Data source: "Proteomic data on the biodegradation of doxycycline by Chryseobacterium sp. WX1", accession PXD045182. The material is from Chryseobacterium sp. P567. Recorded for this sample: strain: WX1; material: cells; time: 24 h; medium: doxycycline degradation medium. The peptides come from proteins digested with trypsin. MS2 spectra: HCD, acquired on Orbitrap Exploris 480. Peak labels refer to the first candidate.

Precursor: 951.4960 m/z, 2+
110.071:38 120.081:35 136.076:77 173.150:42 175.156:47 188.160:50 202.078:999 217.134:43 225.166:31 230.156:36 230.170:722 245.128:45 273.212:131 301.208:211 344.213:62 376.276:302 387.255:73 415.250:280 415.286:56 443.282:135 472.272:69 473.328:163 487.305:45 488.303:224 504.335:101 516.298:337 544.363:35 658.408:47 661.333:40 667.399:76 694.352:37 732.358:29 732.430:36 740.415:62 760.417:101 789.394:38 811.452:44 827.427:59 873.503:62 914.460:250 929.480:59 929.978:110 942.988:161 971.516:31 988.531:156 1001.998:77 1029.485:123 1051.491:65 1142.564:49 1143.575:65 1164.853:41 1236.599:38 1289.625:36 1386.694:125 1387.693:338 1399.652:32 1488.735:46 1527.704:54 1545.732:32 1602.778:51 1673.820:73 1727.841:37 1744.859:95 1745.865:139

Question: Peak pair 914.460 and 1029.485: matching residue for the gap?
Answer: A residue mass of 115.027, that of aspartate (D), matches the observed gap of 115.025.

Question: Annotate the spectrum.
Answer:
| m/z | ion |
|---|---|
| 376.276 | y(1)+ |
| 504.335 | y(2)+ |
| 667.399 | y(3)+ |
| 827.427 | y(4)+ |
| 914.460 | y(5)+ |
| 1029.485 | y(6)+ |
| 1142.564 | y(7)+ |
| 1386.694 | y(9)+ |
| 301.208 | b(1)+ |
| 415.250 | b(2)+ |
| 516.298 | b(3)+ |
| 760.417 | b(5)+ |
| 873.503 | b(6)+ |
| 988.531 | b(7)+ |
| 487.305 | y(2)-NH3+ |
| 273.212 | a(1)+ |
| 387.255 | a(2)+ |
| 488.303 | a(3)+ |
| 942.988 | p-NH3++ |
| 217.134 | PF-CO internal |
| 245.128 | PF internal |
| 120.081 | imm F |
| 136.076 | imm Y |
| 230.170 | tag ion |
| 1143.575 | y(7)+ isotope |

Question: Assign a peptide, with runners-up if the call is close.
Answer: [TMT6plex]-ANTPFIDSC[Carbamidomethyl]YQK[TMT6plex] [99%]

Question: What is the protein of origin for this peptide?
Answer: 2,3-bisphosphoglycerate-independent phosphoglycerate mutase (gpmI, A0A411DTC7, Chryseobacterium indologenes), residues 27 to 38.

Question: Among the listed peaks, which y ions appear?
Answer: y1, y2, y3, y4, y5, y6, y7 and y9.